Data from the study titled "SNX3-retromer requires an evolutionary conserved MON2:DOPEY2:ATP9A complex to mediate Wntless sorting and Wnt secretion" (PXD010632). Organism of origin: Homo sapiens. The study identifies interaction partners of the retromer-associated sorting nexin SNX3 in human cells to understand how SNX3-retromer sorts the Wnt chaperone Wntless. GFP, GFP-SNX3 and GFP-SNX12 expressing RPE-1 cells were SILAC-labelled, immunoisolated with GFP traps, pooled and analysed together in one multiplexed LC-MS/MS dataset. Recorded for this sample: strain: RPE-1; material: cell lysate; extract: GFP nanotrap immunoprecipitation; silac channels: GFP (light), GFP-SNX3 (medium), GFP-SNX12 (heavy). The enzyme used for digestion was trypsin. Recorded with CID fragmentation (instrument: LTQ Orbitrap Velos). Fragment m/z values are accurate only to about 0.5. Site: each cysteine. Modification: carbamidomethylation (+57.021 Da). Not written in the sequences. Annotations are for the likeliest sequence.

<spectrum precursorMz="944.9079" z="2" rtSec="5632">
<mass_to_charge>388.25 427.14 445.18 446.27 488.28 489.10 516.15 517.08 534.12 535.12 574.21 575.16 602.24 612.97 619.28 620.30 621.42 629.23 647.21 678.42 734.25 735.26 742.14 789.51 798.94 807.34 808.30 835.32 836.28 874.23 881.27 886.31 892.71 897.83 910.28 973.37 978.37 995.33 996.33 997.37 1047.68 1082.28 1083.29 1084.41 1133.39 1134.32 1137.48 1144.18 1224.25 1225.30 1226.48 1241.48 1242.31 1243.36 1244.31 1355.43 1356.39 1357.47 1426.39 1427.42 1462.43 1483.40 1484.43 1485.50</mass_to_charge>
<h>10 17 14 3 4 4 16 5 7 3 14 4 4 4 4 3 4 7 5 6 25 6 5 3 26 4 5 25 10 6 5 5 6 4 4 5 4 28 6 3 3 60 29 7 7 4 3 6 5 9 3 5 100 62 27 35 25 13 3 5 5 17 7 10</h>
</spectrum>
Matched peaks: 427.14 y4; 574.21 y5 +F; 734.25 y6 +C; 835.32 y7 +T; 995.33 y8 +C; 1082.28 y9 +S; 1242.31 y10 +C; 1355.43 y11 +I; 1483.40 y13 +GA; 798.94 y14(2+) +L; 534.12 b5; 647.21 b6 +I; 807.34 b7 +C; 1462.43 b12; 978.37 y8-NH3; 1225.30 y10-NH3; 445.18 b4-H2O; 516.15 b5-H2O; 629.23 b6-H2O; 1137.48 b10-H2O; 619.28 a6; 446.27 b4-H2O M+1; 535.12 b5 M+1; 575.16 y5 M+1; 735.26 y6 M+1; 836.28 y7 M+1; 996.33 y8 M+1; 1083.29 y9 M+1; 1226.48 y10-NH3 M+1; 1243.36 y10 M+1; 1356.39 y11 M+1; 1484.43 y13 M+1
Likeliest peptide: EYLGAICSCTCFGGQR[+10.0083]
P(correct): 99%
PTMs: a heavy SILAC label on R16; Formula: C71[13C]6H119N19[15N]4O26S3; Monoisotopic mass: 1887.7941 Da; Precursor mass error: +3.8 ppm; From protein: Fibronectin (FN1, P02751); Protein positions: 2402-2417; Organism: Homo sapiens; Residues the ladder does not order: E1-Y2, G4-A5, G13-R16